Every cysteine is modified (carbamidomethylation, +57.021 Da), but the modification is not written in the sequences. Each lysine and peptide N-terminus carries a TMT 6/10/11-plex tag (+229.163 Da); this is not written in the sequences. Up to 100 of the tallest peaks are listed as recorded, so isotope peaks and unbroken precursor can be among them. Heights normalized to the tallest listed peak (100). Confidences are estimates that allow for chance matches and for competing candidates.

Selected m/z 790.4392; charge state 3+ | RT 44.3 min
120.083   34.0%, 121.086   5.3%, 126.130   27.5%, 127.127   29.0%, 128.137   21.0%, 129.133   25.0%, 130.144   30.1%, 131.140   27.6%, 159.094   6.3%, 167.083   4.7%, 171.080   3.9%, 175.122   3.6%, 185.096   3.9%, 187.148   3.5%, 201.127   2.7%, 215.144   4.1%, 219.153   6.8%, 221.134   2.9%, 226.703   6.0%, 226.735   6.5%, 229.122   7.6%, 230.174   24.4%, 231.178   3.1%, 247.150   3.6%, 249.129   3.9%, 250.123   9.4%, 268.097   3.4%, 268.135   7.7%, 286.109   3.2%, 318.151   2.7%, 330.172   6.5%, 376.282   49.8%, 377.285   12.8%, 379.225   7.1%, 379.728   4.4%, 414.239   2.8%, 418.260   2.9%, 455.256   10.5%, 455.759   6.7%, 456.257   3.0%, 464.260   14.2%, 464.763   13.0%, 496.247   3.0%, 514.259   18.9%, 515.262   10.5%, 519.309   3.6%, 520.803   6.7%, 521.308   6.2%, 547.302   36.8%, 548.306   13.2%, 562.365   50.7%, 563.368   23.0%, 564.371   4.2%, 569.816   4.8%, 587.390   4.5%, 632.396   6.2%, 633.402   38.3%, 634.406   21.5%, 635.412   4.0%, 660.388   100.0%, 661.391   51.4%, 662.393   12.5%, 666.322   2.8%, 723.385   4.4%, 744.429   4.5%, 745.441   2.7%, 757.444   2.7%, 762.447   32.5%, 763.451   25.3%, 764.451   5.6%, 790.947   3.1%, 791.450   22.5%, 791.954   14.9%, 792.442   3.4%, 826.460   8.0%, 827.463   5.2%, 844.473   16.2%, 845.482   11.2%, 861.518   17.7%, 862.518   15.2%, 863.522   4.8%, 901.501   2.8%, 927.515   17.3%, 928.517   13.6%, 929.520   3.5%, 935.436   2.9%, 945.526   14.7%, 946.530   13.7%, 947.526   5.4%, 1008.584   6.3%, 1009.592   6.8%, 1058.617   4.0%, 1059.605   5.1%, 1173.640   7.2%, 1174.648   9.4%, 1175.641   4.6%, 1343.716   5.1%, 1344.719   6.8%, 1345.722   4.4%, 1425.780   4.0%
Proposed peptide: STELPSTLDSTFVEAWK [0.99]
PTMs: only the fixed ones | Molecular formula: C102[13C]8H171N21[15N]2O34 | Monoisotopic mass: 2368.2568 Da | Precursor mass error: +16.4 ppm | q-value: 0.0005 | Source protein: ATP synthase subunit delta', mitochondrial (At5g47030, Q96252) | Species: Arabidopsis thaliana | Measured neutral mass: 2368.296 Da
Matched peaks:
ion	m/z
b4	660.388
b4 iso1	661.391
y2	562.365
y1	376.282
y3	633.402
b3	547.302
Imm-F	120.083
y4	762.447
reporter	130.144
reporter	127.127
reporter	131.140
reporter	126.130
y4 iso1	763.451
reporter	129.133
tag ion	230.174
y2 iso1	563.368
y3 iso1	634.406
reporter	128.137
internal PSTLD	514.259
y5	861.518
b7-H2O	927.515
b6	844.473
y5 iso1	862.518
b7	945.526
b7 iso1	946.530
b7-H2O iso1	928.517
b3 iso1	548.306
y1 iso1	377.285
b4 iso2	662.393
b6 iso1	845.482
internal PSTLD iso1	515.262
b9 iso1	1174.648
b6-H2O	826.460
internal LD	229.122
b9	1173.640
b11-H2O iso1	1344.719
y6 iso1	1009.592
internal FV-CO	219.153
internal TLD	330.172
y6	1008.584
Imm-W	159.094
a4	632.396
y4 iso2	764.451
b7 iso2	947.526
Imm-F iso1	121.086
b6-H2O iso1	827.463
b11-H2O	1343.716
b8 iso1	1059.605
y5 iso2	863.522
internal PS-H2O	167.083
b9 iso2	1175.641
y4-H2O	744.429
b11-H2O iso2	1345.722
y2 iso2	564.371
internal TL	215.144
y3 iso2	635.412
b8	1058.617
internal TF	249.129
internal PS	185.096
internal FV	247.150
a3	519.309
b7-H2O iso2	929.520
internal TL-CO	187.148
tag ion iso1	231.178
b2	418.260
internal TF-CO	221.134
b5	757.444
internal LD-CO	201.127
y4-H2O iso1	745.441

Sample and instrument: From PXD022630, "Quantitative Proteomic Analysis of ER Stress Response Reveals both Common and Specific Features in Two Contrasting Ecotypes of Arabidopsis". Sample origin: Arabidopsis thaliana. Sample details: material: whole seedlings. Digestion: trypsin. Instrument = Q Exactive; fragmentation = HCD.